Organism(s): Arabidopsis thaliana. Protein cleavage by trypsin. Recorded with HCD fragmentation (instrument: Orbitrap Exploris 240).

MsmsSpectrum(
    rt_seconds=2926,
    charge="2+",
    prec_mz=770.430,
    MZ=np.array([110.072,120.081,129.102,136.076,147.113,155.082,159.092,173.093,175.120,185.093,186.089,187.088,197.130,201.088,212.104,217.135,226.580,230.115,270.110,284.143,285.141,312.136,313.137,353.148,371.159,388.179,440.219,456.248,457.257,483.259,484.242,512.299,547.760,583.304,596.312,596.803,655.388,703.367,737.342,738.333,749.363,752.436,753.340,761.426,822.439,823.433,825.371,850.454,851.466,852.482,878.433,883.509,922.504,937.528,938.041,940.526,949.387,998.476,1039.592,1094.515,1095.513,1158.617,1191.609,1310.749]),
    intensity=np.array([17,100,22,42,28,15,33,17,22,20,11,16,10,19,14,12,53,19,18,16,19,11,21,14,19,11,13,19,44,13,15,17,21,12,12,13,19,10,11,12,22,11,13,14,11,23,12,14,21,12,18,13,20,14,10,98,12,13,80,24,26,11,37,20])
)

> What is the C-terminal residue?
Arginine [R].

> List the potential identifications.
QTTGIVGLDVVPNAR (0.98)

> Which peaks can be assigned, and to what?
175.120 y1+
212.104 b2-H2O+
230.115 b2+
371.159 b4-NH3+
388.179 b4+
457.257 y4+
483.259 b5-H2O+
484.242 b5-NH3+
583.304 b6-NH3+
655.388 y6+
752.436 b8-H2O+
761.426 prec-H2O++
883.509 y8+
922.504 y9-H2O+
940.526 y9+
1039.592 y10+
1310.749 y13+

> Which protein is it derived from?
Probable NADH dehydrogenase [ubiquinone] 1 alpha subcomplex subunit 5, mitochondrial (At5g52840, Q9FLX7), residues 16 to 30 (shared; other genes: 1).

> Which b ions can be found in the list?
b2 and b4.